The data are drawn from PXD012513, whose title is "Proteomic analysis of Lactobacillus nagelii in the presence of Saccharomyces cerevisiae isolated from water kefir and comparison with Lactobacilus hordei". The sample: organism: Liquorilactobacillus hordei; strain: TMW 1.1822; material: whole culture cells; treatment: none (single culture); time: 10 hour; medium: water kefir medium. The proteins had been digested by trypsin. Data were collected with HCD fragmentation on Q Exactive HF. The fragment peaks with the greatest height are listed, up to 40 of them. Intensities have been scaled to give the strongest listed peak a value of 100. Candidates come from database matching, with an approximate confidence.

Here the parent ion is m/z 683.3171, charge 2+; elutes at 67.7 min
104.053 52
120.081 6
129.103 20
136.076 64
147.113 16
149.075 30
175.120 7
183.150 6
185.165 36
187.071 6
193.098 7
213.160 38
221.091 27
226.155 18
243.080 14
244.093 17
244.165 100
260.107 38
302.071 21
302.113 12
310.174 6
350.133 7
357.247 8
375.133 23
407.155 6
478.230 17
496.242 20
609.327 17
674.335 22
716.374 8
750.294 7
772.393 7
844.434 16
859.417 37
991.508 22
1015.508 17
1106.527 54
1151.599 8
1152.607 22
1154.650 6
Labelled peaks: 147.113 = y1 +K, 244.165 = y2 +P, 357.247 = y3 +L, 716.374 = y6 +NNM, 844.434 = y7 +Q, 991.508 = y8 +F, 1106.527 = y9 +D, 260.107 = b2 +MQ, 375.133 = b3 +D, 129.103 = y1-H2O, 226.155 = y2-H2O, 243.080 = b2-NH3, 244.093 = internal QD, 104.053 = imm(M), 120.081 = imm(F)
Best hit: MQDFQNNMLPK, probability 99%
Modified residues: none; Elemental formula: C58H92N16O18S2; Monoisotopic mass: 1364.6217 Da; Error: -1.5 ppm; Measured neutral mass: 1364.620 Da
Likely also present: YGEGVSYLGEYK, charge 2, m/z 682.82; its peaks: 221.091 = b2, 310.174 = y2, 350.133 = b3, 407.155 = b4, 496.242 = y4, 609.327 = y5, 859.417 = y7, 1015.508 = y9